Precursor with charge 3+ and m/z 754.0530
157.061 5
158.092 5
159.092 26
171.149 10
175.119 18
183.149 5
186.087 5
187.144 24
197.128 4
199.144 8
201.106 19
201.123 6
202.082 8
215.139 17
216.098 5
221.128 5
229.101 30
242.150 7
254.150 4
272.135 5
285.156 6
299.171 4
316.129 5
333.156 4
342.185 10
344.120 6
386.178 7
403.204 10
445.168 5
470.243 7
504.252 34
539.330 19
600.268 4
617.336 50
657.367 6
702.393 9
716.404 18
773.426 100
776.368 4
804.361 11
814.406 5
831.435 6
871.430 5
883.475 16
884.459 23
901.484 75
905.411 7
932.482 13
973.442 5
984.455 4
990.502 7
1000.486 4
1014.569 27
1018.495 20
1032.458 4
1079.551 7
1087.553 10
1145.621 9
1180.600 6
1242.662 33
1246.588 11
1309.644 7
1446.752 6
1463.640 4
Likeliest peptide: ITGGNDKQGFPMIQGVLTNNR (near certain)
PTMs: none
Calculated mass: 2259.1430 Da
Intensity explained: 74%
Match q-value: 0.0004
From protein: 40S ribosomal protein S6 (PF3D7_1342000, Q8IDR9)
Organism: Plasmodium falciparum
Order not shown by the fragments: I1-T2, G3-Q8, P11-M12
Interpreted peaks: [(175.119, "y1 +R"), (403.204, "y3 +NN"), (504.252, "y4 +T"), (617.336, "y5 +L"), (716.404, "y6 +V"), (773.426, "y7 +G"), (901.484, "y8 +Q"), (1014.569, "y9 +I"), (1242.662, "y11 +PM"), (1446.752, "y13 +GF"), (215.139, "b2 +IT"), (814.406, "b8"), (871.430, "b9 +G"), (1018.495, "b10 +F"), (1246.588, "b12 +PM"), (158.092, "y1-NH3"), (272.135, "y2-NH3"), (386.178, "y3-NH3"), (883.475, "y8-H2O"), (884.459, "y8-NH3"), (197.128, "b2-H2O"), (254.150, "b3-H2O"), (1000.486, "b10-H2O"), (187.144, "a2"), (990.502, "a10"), (186.087, "QG internal"), (201.106, "PM-CO internal"), (216.098, "TN internal"), (229.101, "PM internal"), (242.150, "IQ internal"), (285.156, "QGV internal"), (299.171, "IQG internal"), (333.156, "QGF internal"), (342.185, "PMI internal"), (344.120, "GGND internal"), (470.243, "PMIQ internal")]

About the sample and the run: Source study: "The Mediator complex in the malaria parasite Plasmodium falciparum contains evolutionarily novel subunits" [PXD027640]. The sample originates from Plasmodium falciparum 3D7. Sample details: strain: 3D7; genotype: PfMed31 HA-tagged; treatment: bait: PfMed31-HA. enzyme=trypsin. Recorded on Q Exactive.